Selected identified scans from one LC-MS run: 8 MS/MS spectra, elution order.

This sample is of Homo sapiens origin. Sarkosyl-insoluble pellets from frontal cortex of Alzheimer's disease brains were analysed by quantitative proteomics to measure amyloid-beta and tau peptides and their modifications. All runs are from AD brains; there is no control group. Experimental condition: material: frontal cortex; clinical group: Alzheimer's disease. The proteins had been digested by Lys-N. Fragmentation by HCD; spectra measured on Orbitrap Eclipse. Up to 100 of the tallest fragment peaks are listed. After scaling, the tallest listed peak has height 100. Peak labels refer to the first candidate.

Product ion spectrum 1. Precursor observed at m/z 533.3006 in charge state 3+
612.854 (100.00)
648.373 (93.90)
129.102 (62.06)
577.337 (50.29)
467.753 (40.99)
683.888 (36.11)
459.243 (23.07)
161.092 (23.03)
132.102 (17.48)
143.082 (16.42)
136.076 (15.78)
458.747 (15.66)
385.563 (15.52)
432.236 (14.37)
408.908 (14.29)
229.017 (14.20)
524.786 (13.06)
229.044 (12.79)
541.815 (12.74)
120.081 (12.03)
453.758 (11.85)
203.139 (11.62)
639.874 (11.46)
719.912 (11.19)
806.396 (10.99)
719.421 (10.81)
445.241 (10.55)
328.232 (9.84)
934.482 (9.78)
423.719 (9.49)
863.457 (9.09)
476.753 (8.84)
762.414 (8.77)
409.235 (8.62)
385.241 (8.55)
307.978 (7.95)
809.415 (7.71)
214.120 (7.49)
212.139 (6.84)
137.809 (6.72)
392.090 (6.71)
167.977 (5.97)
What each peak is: y2 +AA = 161.09; y6 = 445.24; b2²⁺ +KK = 129.10; b3 +A = 328.23; b12²⁺ = 541.82; b13²⁺ +A = 577.34; b14²⁺ +A = 612.85; b15²⁺ +A = 648.37; b16²⁺ +A = 683.89; b17²⁺ +A = 719.42; y2-H2O = 143.08; y3-H2O = 214.12; b15-NH3²⁺ = 639.87
Proposed sequence: KKAPGTKGTAAAAAAAAAA (confidence 90%)
Explained intensity: 55%
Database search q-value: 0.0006
Protein: Large ribosomal subunit protein eL14 (RPL14, P50914)

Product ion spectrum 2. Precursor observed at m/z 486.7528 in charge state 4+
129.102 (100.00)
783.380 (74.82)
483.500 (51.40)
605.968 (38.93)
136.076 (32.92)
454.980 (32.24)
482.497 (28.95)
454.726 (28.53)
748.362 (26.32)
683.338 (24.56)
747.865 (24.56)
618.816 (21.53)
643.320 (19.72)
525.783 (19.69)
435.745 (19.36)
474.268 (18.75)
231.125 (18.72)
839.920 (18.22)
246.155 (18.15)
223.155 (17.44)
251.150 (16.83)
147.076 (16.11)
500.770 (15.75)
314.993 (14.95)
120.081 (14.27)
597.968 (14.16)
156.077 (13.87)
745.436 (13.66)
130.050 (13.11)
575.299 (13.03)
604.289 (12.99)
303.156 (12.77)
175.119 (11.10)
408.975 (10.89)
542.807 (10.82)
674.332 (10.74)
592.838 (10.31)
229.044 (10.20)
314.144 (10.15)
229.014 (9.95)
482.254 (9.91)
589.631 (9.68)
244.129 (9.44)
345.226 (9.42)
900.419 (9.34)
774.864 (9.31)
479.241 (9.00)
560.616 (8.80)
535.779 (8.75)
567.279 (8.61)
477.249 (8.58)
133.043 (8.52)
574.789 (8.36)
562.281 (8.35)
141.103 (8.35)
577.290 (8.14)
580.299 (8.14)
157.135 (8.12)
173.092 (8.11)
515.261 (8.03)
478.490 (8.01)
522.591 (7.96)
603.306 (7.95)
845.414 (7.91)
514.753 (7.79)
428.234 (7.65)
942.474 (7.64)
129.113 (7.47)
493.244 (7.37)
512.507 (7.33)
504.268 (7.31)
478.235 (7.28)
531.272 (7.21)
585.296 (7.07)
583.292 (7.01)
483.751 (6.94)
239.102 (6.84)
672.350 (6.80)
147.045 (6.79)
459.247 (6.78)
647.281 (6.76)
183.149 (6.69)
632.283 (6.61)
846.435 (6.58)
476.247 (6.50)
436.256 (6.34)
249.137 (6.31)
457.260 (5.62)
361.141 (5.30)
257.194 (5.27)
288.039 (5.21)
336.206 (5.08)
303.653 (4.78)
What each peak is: y1 +R = 175.12; y2 +A = 246.16; y3 +V = 345.23; y4 +E = 474.27; y5 +E = 603.31; y8²⁺ +RKY = 525.78; y9²⁺ +D = 583.29; y10²⁺ +A = 618.82; y11²⁺ +E = 683.34; y12²⁺ +E = 747.87; y13²⁺ +A = 783.38; y13³⁺ = 522.59; y14²⁺ +I = 839.92; y15³⁺ +H = 605.97; y15⁴⁺ = 454.73; y5-H2O = 585.30; y6-H2O = 748.36; y9-NH3²⁺ = 574.79; y11-H2O²⁺ = 674.33; y13-NH3²⁺ = 774.86; b2-NH3 = 249.14; p-H2O⁴⁺ = 482.25; p-NH3⁴⁺ = 482.50; immonium R = 129.11; immonium Y = 136.08; y15⁴⁺ M+1 = 454.98
Proposed sequence: KHIAEEADRKYEEVAR (confidence 99%)
Explained intensity: 40%
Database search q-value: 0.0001

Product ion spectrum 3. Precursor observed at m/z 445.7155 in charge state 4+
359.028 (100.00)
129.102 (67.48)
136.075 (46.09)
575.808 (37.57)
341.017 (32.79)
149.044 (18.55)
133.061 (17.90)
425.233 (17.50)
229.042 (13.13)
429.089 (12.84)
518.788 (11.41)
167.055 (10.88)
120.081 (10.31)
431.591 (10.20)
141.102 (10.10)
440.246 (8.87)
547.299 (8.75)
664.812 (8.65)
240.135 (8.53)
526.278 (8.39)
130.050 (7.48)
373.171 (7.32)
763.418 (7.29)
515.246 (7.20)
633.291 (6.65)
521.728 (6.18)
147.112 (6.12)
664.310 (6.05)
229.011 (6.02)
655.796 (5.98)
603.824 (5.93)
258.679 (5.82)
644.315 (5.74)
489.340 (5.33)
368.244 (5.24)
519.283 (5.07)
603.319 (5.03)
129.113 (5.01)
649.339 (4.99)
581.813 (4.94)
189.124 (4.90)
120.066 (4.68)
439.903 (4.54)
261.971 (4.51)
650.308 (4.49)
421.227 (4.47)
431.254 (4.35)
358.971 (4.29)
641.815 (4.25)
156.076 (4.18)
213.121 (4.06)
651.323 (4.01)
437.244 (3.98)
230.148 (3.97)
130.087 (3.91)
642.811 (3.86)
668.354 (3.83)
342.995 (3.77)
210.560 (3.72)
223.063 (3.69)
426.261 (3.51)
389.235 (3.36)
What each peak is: y2 +IG = 189.12; b3 +KED = 373.17; b5 +AA = 515.25; b12²⁺ = 664.31; b2-H2O = 240.14; b12-NH3²⁺ = 655.80; a2 = 230.15; immonium R = 129.11; immonium Y = 136.08; b12²⁺ M+1 = 664.81
Proposed sequence: KEDAANNYARGHYTIG (confidence 90%)
Explained intensity: 15%
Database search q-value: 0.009

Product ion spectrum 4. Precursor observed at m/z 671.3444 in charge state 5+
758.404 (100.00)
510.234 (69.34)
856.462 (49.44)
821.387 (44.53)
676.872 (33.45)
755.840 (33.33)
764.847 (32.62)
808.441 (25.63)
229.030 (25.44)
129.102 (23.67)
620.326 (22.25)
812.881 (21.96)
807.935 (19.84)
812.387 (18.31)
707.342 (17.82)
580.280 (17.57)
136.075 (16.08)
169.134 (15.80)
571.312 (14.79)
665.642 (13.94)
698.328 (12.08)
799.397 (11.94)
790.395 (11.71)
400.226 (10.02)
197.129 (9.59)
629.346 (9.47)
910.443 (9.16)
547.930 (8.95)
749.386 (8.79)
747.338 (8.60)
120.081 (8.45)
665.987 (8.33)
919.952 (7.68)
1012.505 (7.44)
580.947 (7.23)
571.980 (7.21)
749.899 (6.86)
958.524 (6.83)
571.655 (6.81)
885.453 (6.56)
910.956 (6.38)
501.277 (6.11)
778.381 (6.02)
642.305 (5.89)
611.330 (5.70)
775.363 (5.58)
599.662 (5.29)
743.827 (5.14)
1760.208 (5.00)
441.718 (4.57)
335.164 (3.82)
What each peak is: y3 +PRQ = 400.23; y4 +T = 501.28; y10 = 1012.51; y12²⁺ +AR = 620.33; y13²⁺ +L = 676.87; y14²⁺ +Y = 758.40; y15²⁺ +V = 807.94; y16²⁺ +P = 856.46; y16³⁺ = 571.31; b11²⁺ = 707.34; b12²⁺ +D = 764.85; b12³⁺ = 510.23; b13²⁺ +L = 821.39; b13³⁺ = 547.93; b14³⁺ +P = 580.28; y5-H2O = 611.33; y14-NH3²⁺ = 749.90; b11-H2O²⁺ = 698.33; b12-H2O²⁺ = 755.84; b13-H2O²⁺ = 812.39; b13-NH3²⁺ = 812.88; b15-H2O²⁺ = 910.44; internal-PV-CO = 169.13; internal-PV = 197.13; immonium Y = 136.08; y15²⁺ M+1 = 808.44
Proposed sequence: (ac)-ADRRRAWNTEDDLPVYLARPGSAAQTPRQ (confidence 90%)
Explained intensity: 74%
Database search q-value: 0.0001
Protein: Isoform LCRMP-1 of Dihydropyrimidinase-related protein 1 (CRMP1, Q14194-2)

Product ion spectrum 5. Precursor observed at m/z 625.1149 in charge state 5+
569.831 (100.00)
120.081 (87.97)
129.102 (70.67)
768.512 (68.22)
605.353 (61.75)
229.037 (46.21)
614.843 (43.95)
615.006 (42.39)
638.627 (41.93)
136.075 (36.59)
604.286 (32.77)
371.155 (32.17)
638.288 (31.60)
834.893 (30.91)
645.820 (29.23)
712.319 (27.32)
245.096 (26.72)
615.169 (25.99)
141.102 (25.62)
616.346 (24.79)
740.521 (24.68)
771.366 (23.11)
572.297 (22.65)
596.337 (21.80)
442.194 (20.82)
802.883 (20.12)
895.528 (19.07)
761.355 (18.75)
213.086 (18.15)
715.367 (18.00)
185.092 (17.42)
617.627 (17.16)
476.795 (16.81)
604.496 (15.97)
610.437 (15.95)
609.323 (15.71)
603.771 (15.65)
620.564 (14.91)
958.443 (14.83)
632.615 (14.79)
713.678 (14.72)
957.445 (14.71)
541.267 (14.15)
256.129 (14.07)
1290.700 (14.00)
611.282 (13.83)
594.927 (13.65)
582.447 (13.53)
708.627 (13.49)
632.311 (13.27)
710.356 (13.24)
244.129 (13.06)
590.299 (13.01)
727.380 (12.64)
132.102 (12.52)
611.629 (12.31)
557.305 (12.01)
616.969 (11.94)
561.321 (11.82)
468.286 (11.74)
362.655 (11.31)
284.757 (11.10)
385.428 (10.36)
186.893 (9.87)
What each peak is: y1 +L = 132.10; y13²⁺ = 761.36; y14²⁺ +F = 834.89; y16³⁺ +PM(ox) = 638.29; b5 = 610.44; b7 +SA = 768.51; b9²⁺ +PS = 476.80; b11²⁺ +AD = 569.83; b12²⁺ +A = 605.35; b9-NH3²⁺ = 468.29; b11-NH3²⁺ = 561.32; b12-H2O²⁺ = 596.34; a5 = 582.45; internal-SAP = 256.13; internal-PSAD = 371.16; internal-PSADA = 442.19; immonium F = 120.08; immonium Y = 136.08; y16³⁺ M+1 = 638.63
Proposed sequence: KRVIISAPSADAPM(ox)FVM(ox)GVNHEKYDNSL (confidence 90%)
Explained intensity: 42%
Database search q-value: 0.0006
Protein: Glyceraldehyde-3-phosphate dehydrogenase (GAPDH, P04406)

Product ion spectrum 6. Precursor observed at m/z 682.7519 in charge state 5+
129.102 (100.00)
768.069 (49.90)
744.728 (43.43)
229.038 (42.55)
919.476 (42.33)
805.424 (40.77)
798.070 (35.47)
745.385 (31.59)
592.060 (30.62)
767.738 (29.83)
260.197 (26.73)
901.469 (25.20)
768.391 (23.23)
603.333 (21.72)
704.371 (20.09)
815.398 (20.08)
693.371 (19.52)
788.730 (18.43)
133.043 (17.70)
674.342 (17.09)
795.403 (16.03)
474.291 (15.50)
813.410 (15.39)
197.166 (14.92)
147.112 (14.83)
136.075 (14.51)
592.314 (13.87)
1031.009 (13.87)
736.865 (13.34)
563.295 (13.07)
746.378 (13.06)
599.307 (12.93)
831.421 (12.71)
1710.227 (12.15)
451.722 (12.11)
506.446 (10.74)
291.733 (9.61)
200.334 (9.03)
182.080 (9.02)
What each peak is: y1 +K = 147.11; y2 +I = 260.20; y4 +VD = 474.29; y5 +E = 603.33; y6 +T = 704.37; y7 +T = 805.42; y8 +N = 919.48; b12²⁺ = 745.39; b17³⁺ = 693.37; b19³⁺ +PG = 744.73; b20³⁺ +C(cam) = 798.07; y1-H2O = 129.10; y8-H2O = 901.47; y8-NH3²⁺ = 451.72; b12-NH3²⁺ = 736.87; immonium C(cam) = 133.04
Proposed sequence: KILDSQERAFWDVHRPVPGC(cam)VNTTEVDIK (confidence 90%)
Explained intensity: 53%
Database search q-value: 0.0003
Protein: Regulator of G-protein signaling 7 (RGS7, P49802)

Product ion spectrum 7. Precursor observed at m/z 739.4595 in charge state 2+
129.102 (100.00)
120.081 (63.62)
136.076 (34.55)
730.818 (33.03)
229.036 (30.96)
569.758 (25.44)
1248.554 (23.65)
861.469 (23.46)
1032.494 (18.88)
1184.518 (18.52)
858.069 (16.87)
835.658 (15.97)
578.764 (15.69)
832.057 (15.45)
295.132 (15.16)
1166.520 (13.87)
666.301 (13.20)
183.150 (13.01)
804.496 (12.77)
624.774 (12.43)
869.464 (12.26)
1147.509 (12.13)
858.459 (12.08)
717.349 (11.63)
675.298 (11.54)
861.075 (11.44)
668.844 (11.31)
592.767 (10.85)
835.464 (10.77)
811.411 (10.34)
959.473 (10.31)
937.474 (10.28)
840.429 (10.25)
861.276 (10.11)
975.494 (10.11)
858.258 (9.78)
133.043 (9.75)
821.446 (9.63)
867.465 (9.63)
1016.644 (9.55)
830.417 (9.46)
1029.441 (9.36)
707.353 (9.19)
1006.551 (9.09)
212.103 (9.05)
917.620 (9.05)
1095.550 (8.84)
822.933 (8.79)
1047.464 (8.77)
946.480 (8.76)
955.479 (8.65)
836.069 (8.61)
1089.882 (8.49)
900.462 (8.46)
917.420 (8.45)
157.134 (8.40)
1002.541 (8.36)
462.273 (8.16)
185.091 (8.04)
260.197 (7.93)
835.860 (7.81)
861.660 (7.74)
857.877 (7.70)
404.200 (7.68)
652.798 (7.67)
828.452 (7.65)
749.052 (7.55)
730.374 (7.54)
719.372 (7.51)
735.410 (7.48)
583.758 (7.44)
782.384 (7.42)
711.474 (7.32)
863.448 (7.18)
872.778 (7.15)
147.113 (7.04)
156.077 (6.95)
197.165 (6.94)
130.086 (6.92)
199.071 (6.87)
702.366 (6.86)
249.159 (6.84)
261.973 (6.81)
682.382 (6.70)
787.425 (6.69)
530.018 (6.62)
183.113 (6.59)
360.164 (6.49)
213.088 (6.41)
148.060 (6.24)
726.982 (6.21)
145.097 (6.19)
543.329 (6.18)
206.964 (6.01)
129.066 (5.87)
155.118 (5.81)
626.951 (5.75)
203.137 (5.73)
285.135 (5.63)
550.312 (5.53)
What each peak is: y1 +K = 147.11; y2 +L = 260.20; y7 = 804.50; y9 +VL = 1016.64; b4 = 462.27; y1-H2O = 129.10; y1-NH3 = 130.09; b2-NH3 = 183.11; b5-H2O = 543.33; immonium F = 120.08; immonium Y = 136.08
Proposed sequence: KAYVVLGQFLVLK (confidence 90%)
Explained intensity: 22%
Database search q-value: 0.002
Protein: Barrier-to-autointegration factor (BANF1, O75531)

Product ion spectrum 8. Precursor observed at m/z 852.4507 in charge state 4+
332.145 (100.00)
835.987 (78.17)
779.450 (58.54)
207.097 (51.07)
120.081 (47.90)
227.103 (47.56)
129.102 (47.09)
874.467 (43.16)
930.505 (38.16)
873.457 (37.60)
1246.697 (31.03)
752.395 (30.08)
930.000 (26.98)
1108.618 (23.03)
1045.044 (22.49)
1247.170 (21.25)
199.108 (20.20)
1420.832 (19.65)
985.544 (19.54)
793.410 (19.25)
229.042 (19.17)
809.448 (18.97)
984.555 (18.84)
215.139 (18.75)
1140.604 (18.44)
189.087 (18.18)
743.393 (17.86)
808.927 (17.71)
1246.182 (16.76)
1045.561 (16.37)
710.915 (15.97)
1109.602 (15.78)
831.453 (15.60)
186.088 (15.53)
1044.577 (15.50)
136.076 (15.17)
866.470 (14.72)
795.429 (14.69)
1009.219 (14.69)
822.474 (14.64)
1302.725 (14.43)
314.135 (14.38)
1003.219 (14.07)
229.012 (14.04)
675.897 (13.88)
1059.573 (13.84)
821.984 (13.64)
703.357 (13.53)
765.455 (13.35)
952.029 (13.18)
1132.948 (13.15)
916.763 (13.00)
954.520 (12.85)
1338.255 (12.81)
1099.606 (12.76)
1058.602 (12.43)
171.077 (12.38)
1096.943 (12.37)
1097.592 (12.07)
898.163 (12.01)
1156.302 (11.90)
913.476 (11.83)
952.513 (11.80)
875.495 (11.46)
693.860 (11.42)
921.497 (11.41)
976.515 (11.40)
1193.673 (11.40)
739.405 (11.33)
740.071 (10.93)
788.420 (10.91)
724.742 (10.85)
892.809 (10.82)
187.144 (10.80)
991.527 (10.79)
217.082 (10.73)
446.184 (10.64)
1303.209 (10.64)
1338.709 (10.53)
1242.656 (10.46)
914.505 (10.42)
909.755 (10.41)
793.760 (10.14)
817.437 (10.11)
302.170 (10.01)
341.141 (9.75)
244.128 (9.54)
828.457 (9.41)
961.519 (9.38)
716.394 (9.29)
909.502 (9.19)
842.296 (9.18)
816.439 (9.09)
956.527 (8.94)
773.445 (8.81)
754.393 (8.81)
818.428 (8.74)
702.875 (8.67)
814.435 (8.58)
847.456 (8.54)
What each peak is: y3 +PES = 332.15; y4 +N = 446.18; y15²⁺ = 831.45; y17²⁺ +LE = 952.51; b12²⁺ = 702.88; b13²⁺ +V = 752.40; b14²⁺ +L = 808.93; b15²⁺ +E = 873.46; b16²⁺ +L = 930.00; b20³⁺ = 793.41; b21²⁺ +L = 1246.18; b22²⁺ +I = 1302.73; b23²⁺ +A = 1338.26; b24³⁺ +N = 930.51; y2-H2O = 217.08; y3-H2O = 314.14; b12-H2O²⁺ = 693.86; b13-H2O²⁺ = 743.39; b16-NH3²⁺ = 921.50; b19-NH3²⁺ = 1099.61; internal-TTV = 302.17; immonium Y = 136.08
Proposed sequence: KVESELRSIC(cam)TTVLELLDKYLIANATNPES (confidence 90%)
Explained intensity: 26%
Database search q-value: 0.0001
Protein: 14-3-3 protein theta (YWHAQ, P27348)